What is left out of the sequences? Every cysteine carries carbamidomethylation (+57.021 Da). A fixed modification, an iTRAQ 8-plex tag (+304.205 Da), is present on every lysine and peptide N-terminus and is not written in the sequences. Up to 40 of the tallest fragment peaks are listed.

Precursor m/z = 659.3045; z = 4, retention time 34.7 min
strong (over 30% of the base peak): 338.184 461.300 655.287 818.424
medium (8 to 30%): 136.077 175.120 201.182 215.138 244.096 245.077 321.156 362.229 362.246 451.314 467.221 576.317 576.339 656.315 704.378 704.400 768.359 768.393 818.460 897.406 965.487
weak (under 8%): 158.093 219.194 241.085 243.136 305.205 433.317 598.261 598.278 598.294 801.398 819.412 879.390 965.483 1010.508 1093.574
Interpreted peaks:
175.120 y1 +R
338.184 y2 +Y
467.221 y3 +E
598.261 y4 +M
655.287 y5 +G
768.359 y6 +I
897.406 y7 +E
1010.508 y8 +L
362.229 b1 +G
461.300 b2 +V
576.339 b3 +D
704.378 b4 +Q
818.424 b5 +N
965.487 b6 +F
1093.574 b7 +Q
158.093 y1-NH3
321.156 y2-NH3
879.390 y7-H2O
801.398 b5-NH3
215.138 TL internal
245.077 DE internal
136.077 Y immonium
Candidate sequences:
1) GVDQNFQDEEGTLEIGMEYR [very high, 99%]
Modifications: only the fixed ones
Chemical formula: C105[13C]7H172N29[15N]O41S
Theoretical neutral mass: 2633.2222 Da
Precursor mass error: -12.6 ppm
Backbone bonds with an ion: 15 of 19
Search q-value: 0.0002
Measured neutral mass: 2633.189 Da

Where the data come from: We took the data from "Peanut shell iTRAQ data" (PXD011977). The sample was sourced from Arachis hypogaea. Sample details: run type: fraction series; material: shell; extract: high-pH reversed-phase peptide fraction; itraq channels: mixed treatment conditions. Digested with trypsin. Measurements were performed with TripleTOF 5600 as the instrument.